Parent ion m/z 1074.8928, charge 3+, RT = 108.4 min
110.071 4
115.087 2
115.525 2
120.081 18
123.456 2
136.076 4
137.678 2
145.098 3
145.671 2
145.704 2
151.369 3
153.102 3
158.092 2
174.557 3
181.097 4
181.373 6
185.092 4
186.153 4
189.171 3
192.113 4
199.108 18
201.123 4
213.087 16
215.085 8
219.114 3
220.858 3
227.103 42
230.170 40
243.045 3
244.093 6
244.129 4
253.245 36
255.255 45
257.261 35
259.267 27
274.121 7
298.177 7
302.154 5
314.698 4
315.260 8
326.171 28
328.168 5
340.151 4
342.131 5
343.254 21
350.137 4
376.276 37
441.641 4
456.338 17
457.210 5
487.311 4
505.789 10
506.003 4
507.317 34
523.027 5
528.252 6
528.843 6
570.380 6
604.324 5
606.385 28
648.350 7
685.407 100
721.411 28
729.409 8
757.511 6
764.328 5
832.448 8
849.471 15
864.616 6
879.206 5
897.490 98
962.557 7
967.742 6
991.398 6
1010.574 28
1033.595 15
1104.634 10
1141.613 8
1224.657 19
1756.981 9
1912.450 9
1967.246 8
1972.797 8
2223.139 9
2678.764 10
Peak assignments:
- 376.276: y1+
- 507.317: y2+
- 606.385: y3+
- 721.411: y4+
- 849.471: y5+
- 962.557: y6+
- 1033.595: y7+
- 1104.634: y8+
- 343.254: b1+
- 456.338: b2+
- 570.380: b3+
- 685.407: b4+
- 897.490: b6+
- 1010.574: b7+
- 1141.613: b8+
- 832.448: y5-NH3+
- 1224.657: b9-H2O+
- 315.260: a1+
- 185.092: internal DP-CO
- 199.108: internal PE-CO
- 213.087: internal DP
- 219.114: internal AF
- 227.103: internal PE
- 244.093: internal QD
- 274.121: internal MAA
- 302.154: internal VMA
- 326.171: internal PDL
- 342.131: internal DPE
- 350.137: internal FSD
- 457.210: internal PDLM
- 528.252: internal PEVMA
- 120.081: Imm-F
- 230.170: tag ion
What it could be:
  (tmt)-ILNDPDLMTAFSDPEVMAALQDVMK(tmt) (high)
Mass error: +4.3 ppm | Matched intensity: 65% | Bond coverage: 15 of 24 | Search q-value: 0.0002 | Protein: STI1 domain-containing protein (KIW84_042089, A0A9D4XES0) | Observed mass: 3221.657 Da | Order not fixed by the main ion series: P5-D6, T9-M17

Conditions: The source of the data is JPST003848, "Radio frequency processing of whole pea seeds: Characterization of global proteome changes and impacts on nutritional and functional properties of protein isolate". Sample source (organism): Lathyrus oleraceus subsp. oleraceus. Conditions of this sample: material: seed protein isolate. Proteins were subjected to digestion with trypsin. For these measurements the instrument was Q Exactive.